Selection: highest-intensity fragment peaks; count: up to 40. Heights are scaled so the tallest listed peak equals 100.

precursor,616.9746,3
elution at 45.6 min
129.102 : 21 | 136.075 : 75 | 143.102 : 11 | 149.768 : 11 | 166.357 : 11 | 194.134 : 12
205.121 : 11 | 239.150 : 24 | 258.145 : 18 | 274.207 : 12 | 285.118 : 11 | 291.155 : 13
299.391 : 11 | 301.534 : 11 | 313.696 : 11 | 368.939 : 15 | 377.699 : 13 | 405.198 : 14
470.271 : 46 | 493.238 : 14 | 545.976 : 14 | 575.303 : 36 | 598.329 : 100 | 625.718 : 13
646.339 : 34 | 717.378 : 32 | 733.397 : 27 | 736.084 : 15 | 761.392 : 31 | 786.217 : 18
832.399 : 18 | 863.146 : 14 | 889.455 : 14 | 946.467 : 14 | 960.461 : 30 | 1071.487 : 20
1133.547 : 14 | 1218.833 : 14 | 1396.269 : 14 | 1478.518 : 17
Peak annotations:
- y3, 405.198
- y5, 575.303
- y6, 646.339
- y7, 717.378
- y8, 832.399
- y10, 960.461
- b4, 470.271
- b5, 598.329
- b6, 761.392
- b7, 889.455
- b8, 946.467
- y1-H2O, 129.102
- y2-H2O, 258.145
- y11-NH3, 1071.487
- b2-NH3, 239.150
- b5-NH3 2+, 291.155
- a6, 733.397
- imm. Y, 136.075
Sequence: VRVDQYQGADAAGLEEK - 0.99
Modified residues: none | Chemical formula: C78H125N23O29 | Monoisotopic mass: 1847.9014 Da | Mass error: +0.3 ppm | Backbone bonds with an ion: 10 of 16 | Protein match: Thioredoxin-like 1 (TXNL1, A0A671V7N9) | Observed mass: 1847.902 Da | Residues whose order the peaks leave open: V1-D4, G13-L14, E15-K17

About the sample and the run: The sample was prepared from Sparus aurata. Sample conditions: material: liver; trial: overcrowding; time: 54 days. The protease here was trypsin. Instrument used: Q Exactive.